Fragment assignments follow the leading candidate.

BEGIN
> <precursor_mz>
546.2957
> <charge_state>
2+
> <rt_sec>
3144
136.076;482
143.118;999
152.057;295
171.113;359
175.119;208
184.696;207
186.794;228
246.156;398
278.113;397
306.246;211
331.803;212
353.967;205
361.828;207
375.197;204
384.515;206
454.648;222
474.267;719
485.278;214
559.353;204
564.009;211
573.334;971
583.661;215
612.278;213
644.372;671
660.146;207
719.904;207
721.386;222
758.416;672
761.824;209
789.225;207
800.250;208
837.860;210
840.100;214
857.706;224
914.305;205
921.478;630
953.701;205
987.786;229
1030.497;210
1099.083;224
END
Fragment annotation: imm Y 136.08, a2 143.12, b2 171.11, y1 175.12, y2 246.16, int(YN) 278.11, y3 375.20, y4 474.27, y5 573.33, y6 644.37, y7 758.42, y8 921.48
Peptide: AVYNAVVEAR
How sure: 99%
Modifications: none
Molecular formula: C48H78N14O15
Calculated mass: 1090.5771 Da
Protein match: Dehydrogenase E1 component domain-containing protein (CHLRE_12g539900v5, A0A2K3D6Z2)
Taxon: Chlamydomonas reinhardtii
Measured neutral mass: 1090.577 Da
Order not shown by the fragments: A1-V2

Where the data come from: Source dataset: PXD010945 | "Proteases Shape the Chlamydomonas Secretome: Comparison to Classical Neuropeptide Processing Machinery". Species of origin: Chlamydomonas reinhardtii. Recorded for this sample: material: soluble secretome of mating gametes; extract: SDS-PAGE gel slice, tryptic digest. Protease used: trypsin. Analysis was carried out on Orbitrap Fusion.